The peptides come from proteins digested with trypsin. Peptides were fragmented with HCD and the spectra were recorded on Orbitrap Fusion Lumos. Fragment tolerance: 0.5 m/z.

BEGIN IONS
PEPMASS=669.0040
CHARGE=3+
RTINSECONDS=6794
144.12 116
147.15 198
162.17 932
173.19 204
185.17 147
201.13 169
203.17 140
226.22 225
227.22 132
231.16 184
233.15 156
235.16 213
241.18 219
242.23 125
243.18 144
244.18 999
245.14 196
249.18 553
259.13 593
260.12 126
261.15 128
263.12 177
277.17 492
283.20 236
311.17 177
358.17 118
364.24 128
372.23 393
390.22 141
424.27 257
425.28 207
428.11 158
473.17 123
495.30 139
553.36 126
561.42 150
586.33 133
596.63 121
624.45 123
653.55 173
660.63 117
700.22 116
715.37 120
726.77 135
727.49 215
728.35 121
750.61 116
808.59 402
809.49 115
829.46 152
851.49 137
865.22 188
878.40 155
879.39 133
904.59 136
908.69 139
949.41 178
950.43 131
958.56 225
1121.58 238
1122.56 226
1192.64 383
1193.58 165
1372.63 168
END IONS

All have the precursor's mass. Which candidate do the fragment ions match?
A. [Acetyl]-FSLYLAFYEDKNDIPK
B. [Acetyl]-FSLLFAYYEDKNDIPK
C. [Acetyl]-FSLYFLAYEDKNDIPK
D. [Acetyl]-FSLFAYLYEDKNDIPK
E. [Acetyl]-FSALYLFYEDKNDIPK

The answer is C. Count the b and y ions that match: 15 for A, 13 for B, 19 for C, 13 for D and 12 for E.

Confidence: highly likely, 85%
Peak assignments:
147.15	y1
162.17	a1
226.22	y2-H2O
244.18	y2
249.18	a2
259.13	b2-H2O
277.17	b2
372.23	b3-H2O
390.22	b3
553.36	b4
561.42	y9 2+
586.33	y5
653.55	y11 2+
700.22	b5
726.77	y12 2+
808.59	y13 2+
829.46	y7
865.22	y14 2+
908.69	y15 2+
958.56	y8
1121.58	y9
1192.64	y10
1193.58	y10 13C